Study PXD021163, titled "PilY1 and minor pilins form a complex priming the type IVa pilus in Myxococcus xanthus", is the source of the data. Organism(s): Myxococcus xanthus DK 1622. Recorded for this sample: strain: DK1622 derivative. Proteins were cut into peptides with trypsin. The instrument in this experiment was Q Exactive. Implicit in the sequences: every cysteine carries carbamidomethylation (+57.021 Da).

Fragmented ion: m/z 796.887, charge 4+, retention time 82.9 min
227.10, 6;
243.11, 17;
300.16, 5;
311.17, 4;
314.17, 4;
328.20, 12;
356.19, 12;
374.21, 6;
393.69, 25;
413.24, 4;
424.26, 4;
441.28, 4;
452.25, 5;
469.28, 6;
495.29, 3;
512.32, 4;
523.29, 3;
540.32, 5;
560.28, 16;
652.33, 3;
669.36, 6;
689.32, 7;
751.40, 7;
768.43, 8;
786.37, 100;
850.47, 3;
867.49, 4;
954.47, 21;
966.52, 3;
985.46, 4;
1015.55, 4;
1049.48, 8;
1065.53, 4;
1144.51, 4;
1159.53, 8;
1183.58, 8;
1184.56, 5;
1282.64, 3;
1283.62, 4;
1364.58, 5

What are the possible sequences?
GANILAEVVGYGANSDAYHVTQPAPEGEGAAR
Reliability: firm

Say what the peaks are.
374.21 (y4), 560.28 (y6), 689.32 (y7), 786.37 (y8), 393.69 (y8²⁺), 954.47 (y10), 1183.58 (y12), 1282.64 (y13), 985.46 (y19²⁺), 1049.48 (y21²⁺), 1159.53 (y23²⁺), 243.11 (b3), 356.19 (b4), 469.28 (b5), 540.32 (b6), 669.36 (b7), 768.43 (b8), 867.49 (b9), 452.25 (b5-NH3), 523.29 (b6-NH3), 652.33 (b7-NH3), 751.40 (b8-NH3), 850.47 (b9-NH3), 328.20 (a4), 441.28 (a5), 227.10 (internal PE), 300.16 (internal AEV), 314.17 (internal LAE), 413.24 (internal LAEV)